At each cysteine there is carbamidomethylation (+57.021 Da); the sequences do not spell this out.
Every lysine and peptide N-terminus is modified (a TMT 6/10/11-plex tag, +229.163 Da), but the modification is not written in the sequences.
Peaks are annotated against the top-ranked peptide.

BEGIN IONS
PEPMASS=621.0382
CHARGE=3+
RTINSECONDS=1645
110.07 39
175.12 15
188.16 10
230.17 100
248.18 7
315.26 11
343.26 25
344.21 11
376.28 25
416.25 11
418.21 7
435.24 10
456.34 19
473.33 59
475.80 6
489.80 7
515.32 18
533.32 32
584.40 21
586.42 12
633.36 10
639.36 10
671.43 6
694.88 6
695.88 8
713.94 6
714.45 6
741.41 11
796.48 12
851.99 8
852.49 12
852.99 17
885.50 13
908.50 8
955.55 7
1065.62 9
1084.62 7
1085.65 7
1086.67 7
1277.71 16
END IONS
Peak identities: 230.17 = cleaved tag; 533.32 = y(7)++; 343.26 = b(1); 584.40 = b(3); 456.34 = b(2); 1277.71 = y(9); 175.12 = y(1); 796.48 = b(5); 315.26 = a(1); 435.24 = y(3); 639.36 = y(9)++; 1065.62 = y(7); 418.21 = y(3)-NH3; 489.80 = y(6)++; 694.88 = y(10)-NH3++; 713.94 = b(9)++
Call: LIQPDSSVKPYR, probability 0.99
Chemical formula: C79[13C]8H143N19[15N]2O23
Mass error: +2.8 ppm
Intensity explained: 48%
Cleavages seen: 7 of 11
Protein match: Fibrinogen beta chain (FGB, P02675)
Peptide ends: one end was not made by the enzyme
Residues whose order the peaks leave open: P4-D5, S7-K9, P10-Y11

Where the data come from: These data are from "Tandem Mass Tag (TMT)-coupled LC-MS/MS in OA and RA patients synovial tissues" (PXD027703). The material is from Homo sapiens. Sample details: run type: fraction series; material: synovial tissue; mixed groups: rheumatoid arthritis pools and osteoarthritis pools; extract: high pH reversed-phase peptide fraction. Protease: trypsin. The measurements used Q Exactive as the mass spectrometer and HCD for fragmentation.